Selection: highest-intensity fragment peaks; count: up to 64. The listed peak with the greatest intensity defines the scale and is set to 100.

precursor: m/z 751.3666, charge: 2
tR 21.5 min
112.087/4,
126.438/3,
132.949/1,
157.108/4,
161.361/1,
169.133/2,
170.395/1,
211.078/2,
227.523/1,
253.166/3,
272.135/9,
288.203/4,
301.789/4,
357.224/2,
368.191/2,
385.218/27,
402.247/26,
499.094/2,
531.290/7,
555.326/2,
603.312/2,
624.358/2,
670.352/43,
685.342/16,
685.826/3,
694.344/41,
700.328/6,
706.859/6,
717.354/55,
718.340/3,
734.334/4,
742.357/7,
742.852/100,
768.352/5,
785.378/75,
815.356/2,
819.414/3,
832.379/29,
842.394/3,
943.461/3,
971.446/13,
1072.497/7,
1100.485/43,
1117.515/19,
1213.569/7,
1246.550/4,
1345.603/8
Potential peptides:
1. RVEGLDDGEELRN (confidence 99%)
Modified residues: none | Precursor error: +1.2 ppm | Explained intensity: 84% | Bonds covered: 11 of 12 | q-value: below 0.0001 | Organism: Sordaria macrospora | Precursor neutral mass: 1500.719 Da
Identified fragments:
m/z 112.087: immonium R-NH3
m/z 272.135: y2-NH3
m/z 357.224: a3
m/z 368.191: b3-NH3
m/z 385.218: b3
m/z 402.247: y3
m/z 531.290: y4
m/z 555.326: b5
m/z 670.352: b6
m/z 685.342: b12^2+
m/z 700.328: y6-NH3
m/z 717.354: y6
m/z 742.357: prec-H2O^2+
m/z 742.852: prec-NH3^2+
m/z 768.352: b7-NH3
m/z 785.378: b7
m/z 815.356: y7-NH3
m/z 832.379: y7
m/z 842.394: b8
m/z 971.446: b9
m/z 1072.497: a10
m/z 1100.485: b10
m/z 1117.515: y10
m/z 1213.569: b11
m/z 1246.550: y11
m/z 1345.603: y12

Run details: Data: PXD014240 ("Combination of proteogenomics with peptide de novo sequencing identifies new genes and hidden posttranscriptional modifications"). The material is from Sordaria macrospora. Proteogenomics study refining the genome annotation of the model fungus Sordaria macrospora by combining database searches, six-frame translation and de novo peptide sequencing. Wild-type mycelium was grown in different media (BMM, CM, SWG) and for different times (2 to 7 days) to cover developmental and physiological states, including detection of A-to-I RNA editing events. Protein digestion was performed with trypsin.